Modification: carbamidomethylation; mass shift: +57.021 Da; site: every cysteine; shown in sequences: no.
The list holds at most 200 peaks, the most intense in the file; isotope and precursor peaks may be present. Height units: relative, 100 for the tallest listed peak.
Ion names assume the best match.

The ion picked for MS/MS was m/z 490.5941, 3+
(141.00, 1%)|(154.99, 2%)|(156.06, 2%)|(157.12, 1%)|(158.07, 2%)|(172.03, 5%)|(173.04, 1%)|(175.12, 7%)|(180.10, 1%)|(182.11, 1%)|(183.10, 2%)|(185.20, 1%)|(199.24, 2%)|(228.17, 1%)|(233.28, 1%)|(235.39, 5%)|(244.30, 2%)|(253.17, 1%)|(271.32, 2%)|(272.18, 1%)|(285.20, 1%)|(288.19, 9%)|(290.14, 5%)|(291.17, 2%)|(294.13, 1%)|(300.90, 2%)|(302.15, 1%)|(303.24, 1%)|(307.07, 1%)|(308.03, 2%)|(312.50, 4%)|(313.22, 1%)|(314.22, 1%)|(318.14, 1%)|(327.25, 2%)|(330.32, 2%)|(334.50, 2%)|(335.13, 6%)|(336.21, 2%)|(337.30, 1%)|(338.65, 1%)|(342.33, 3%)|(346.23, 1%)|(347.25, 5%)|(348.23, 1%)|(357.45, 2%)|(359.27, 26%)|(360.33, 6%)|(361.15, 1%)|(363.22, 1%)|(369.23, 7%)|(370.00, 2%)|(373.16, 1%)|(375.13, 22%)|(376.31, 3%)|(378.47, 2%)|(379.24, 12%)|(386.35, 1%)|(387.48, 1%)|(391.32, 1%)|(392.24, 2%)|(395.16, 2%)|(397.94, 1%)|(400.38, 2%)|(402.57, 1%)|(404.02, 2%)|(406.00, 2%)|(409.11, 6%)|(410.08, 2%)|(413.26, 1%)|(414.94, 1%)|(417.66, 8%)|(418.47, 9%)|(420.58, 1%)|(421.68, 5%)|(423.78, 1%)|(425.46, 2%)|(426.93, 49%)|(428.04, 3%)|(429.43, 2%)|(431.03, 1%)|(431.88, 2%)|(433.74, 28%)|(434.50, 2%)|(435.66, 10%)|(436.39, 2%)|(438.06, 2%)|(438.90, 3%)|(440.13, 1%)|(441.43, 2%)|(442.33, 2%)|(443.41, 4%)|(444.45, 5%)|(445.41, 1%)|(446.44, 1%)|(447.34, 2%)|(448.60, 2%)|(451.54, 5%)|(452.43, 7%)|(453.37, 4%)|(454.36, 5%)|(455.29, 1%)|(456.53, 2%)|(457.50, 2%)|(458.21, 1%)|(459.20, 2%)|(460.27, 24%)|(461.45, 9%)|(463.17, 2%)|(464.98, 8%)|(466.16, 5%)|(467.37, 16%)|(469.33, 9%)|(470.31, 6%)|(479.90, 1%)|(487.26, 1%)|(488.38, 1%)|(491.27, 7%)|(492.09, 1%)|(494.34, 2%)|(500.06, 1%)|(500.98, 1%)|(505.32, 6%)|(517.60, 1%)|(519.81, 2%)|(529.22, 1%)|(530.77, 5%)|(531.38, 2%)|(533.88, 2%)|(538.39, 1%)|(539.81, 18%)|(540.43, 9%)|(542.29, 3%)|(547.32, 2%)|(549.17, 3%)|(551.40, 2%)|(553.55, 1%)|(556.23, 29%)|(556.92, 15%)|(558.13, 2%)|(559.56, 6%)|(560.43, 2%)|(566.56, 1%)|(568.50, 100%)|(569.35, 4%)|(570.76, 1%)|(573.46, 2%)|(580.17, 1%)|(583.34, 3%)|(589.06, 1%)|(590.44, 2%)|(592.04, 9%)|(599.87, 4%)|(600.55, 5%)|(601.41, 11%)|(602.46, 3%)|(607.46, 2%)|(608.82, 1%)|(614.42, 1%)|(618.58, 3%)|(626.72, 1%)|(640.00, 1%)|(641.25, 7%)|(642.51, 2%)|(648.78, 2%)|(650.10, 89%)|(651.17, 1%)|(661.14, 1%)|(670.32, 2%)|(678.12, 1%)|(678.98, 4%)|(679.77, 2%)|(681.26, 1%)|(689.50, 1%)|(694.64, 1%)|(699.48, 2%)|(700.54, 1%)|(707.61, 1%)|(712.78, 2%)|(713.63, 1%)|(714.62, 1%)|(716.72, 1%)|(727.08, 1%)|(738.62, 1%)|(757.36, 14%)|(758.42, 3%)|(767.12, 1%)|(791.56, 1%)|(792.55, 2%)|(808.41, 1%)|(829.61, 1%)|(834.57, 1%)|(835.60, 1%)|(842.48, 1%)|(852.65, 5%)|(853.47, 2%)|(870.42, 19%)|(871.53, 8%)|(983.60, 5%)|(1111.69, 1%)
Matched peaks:
- y1, 175.12
- y2, 288.19
- y3, 359.27
- y5, 600.55
- y7 2+, 426.93
- y9 2+, 539.81
- y10 2+, 568.50
- y11 2+, 650.10
- b2, 172.03
- b3, 335.13
- b5, 505.32
- b7, 757.36
- b7 2+, 379.24
- b8, 870.42
- b8 2+, 435.66
- b9, 983.60
- b10 2+, 556.23
- b11 2+, 592.04
- y4-H2O, 469.33
- b4-NH3, 375.13
- y3 M+1, 360.33
- b4-NH3 M+1, 376.31
- b7 M+1, 758.42
- b8 M+1, 871.53
Best candidate: GNYGLLDLIQALR plus an aluminium ion in place of three protons (+23.958 Da), site not determined (90%)

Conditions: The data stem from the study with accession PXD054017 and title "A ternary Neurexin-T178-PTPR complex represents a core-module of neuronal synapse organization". Species listed for the study: Mus musculus and Rattus norvegicus. Sample details: material: brain membrane fraction; genotype: HA-NLGN1 knock-in; treatment: affinity purification with anti-HA-NLGN1; method: Orbitrap Elite, CID top10. Enzymatic digestion was performed using trypsin. Fragment tolerance: 0.5 m/z.